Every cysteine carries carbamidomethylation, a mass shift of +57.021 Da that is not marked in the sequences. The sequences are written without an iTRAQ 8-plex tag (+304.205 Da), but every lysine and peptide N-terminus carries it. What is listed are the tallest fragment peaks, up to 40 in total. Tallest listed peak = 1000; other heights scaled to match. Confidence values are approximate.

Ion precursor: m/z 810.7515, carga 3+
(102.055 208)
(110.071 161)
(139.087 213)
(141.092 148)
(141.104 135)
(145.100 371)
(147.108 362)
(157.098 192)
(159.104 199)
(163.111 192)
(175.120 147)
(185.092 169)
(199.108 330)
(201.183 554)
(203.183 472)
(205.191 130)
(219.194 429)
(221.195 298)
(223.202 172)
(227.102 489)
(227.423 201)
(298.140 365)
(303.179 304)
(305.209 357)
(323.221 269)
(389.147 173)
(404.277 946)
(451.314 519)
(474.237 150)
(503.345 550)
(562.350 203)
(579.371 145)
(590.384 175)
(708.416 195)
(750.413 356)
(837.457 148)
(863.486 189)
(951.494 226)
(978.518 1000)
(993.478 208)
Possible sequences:
- VVSCIDPSM[Oxidation]GLNEEQK: 70%
- VVSCIDP[Oxidation]SMGLNEEQK: 30%
Protein: Isobutyryl-CoA dehydrogenase, mitochondrial (ACAD8, A0A452E8J9) | Protein's organism: Capra hircus | Neutral mass: 2429.233 Da
Annotation (top candidate): 102.055: immonium E, 305.209: tag ion, 389.147: int(CID), 404.277: b1, 451.314: y1, 503.345: b2, 562.350: y2-NH3, 579.371: y2, 590.384: b3, 708.416: y3, 750.413: b4, 837.457: y4, 863.486: b5, 951.494: y5, 978.518: b6

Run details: Taxon: Capra hircus. Recorded for this sample: strain: Anhui white goat; material: ovary; itraq mix: prepubertal and pubertal ovaries. Digestion: trypsin. Run on Q Exactive HF.